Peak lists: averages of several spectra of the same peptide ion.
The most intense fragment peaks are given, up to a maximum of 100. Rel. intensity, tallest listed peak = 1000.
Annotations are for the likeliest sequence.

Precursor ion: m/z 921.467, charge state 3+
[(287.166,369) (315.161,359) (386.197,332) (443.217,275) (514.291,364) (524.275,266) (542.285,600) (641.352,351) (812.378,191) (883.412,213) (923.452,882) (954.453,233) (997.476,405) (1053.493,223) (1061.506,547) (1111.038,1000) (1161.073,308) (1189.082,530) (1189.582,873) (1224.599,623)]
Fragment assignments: 812.378 y7; 883.412 y8 +A; 954.453 y9 +A; 997.476 y18^2; 1061.506 y19^2 +Q; 1111.038 y20^2 +V; 1189.082 y22^2 +GV; 1224.599 y23^2 +A; 315.161 b4; 386.197 b5 +A; 443.217 b6 +G; 542.285 b7 +V; 641.352 b8 +V; 524.275 b7-18; 287.166 a4; 514.291 a7; 1189.582 y22^2+i
Peptide matches: {"SAGVAGVVQFDTAQNHILAAGEDNHIK": "90%"}
Calculated monoisotopic mass: 2761.3784 Da
Matched intensity: 84%
Cleavages seen: 9 of 26

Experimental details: Source organism: Zea mays. Fragmentation: CID.